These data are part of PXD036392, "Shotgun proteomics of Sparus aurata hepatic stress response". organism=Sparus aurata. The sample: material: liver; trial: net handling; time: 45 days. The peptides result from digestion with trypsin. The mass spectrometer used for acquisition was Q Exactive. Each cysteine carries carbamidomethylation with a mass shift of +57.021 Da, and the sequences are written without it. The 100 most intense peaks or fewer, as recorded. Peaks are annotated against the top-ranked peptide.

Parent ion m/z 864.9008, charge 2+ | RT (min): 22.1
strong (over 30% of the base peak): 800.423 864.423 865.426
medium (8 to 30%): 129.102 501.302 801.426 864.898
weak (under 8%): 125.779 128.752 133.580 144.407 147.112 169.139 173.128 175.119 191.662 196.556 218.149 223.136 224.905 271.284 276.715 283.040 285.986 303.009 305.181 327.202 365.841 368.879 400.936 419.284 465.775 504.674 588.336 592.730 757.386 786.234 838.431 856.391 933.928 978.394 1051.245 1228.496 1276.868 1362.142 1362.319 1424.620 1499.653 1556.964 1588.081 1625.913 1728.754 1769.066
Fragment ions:
  129.10 y1-H2O
  147.11 y1
  218.15 y2
  305.18 y3
  501.30 y5
  588.34 y6
  838.43 y8
  856.39 precursor-NH3++
  864.90 precursor++
  978.39 b9
  1228.50 b11
  1424.62 b13
  1499.65 y14
Assignment: KTSNEDDTSYSPVSAK
Est. probability: 0.99
Theoretical neutral mass: 1727.7850 Da
Matched intensity: 19%
Backbone bonds with an ion: 8 of 15
Organism: Sparus aurata
Precursor neutral mass: 1727.787 Da
Stretches of unproven order: K1-T2, S3-T8, P12-V13